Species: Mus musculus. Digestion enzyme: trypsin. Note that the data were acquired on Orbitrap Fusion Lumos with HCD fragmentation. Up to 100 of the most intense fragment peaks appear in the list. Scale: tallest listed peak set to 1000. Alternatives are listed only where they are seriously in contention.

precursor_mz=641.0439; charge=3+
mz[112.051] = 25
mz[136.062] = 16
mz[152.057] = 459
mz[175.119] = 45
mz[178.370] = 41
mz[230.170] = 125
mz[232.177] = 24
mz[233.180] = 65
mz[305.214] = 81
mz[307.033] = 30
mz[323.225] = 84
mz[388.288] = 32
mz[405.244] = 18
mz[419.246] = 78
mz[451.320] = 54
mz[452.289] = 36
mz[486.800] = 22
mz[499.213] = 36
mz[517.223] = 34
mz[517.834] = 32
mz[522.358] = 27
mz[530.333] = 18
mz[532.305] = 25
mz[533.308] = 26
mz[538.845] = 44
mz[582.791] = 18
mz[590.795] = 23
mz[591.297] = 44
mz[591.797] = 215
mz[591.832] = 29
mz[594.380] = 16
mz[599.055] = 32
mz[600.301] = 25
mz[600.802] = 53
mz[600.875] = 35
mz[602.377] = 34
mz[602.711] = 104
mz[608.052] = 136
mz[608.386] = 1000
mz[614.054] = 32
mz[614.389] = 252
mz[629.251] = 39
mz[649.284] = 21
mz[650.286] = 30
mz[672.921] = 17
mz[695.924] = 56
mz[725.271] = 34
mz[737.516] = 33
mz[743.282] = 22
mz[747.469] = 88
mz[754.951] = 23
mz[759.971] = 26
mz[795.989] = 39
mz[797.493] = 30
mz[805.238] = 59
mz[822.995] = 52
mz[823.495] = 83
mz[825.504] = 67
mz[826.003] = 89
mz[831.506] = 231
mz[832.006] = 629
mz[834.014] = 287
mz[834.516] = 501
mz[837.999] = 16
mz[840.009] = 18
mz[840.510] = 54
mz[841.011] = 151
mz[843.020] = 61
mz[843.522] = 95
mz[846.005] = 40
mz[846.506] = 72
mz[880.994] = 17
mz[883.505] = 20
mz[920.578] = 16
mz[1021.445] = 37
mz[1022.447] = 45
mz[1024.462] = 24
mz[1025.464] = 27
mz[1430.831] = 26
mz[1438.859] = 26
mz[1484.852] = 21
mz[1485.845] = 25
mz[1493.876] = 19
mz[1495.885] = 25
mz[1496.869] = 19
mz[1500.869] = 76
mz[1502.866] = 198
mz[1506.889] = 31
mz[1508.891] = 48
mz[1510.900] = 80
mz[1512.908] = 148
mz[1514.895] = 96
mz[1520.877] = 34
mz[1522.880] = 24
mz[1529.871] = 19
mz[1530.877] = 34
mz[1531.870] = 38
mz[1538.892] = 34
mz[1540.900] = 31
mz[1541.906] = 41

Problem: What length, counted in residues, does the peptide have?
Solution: Peptide length = 8 residues.

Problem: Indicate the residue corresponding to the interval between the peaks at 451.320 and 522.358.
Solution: The observed gap, 71.038, agrees with the residue mass of alanine (A), 71.037.

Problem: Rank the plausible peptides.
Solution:
- (+304.21)-K(+304.21)NS(+79.97)RPQAK(+304.21) (confidence 99%)

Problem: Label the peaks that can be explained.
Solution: 451.320 -> y1, 522.358 -> y2, 747.469 -> y4, 452.289 -> y5²⁺, 737.516 -> b1, 486.800 -> y6-H3PO4²⁺, 920.578 -> b3-H3PO4, 538.845 -> b4-H3PO4²⁺, 608.386 -> prec-H3PO4³⁺, 305.214 -> tag ion

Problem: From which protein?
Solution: Coiled-coil domain-containing protein 9 (Ccdc9, Q8VC31), residues 346 to 353.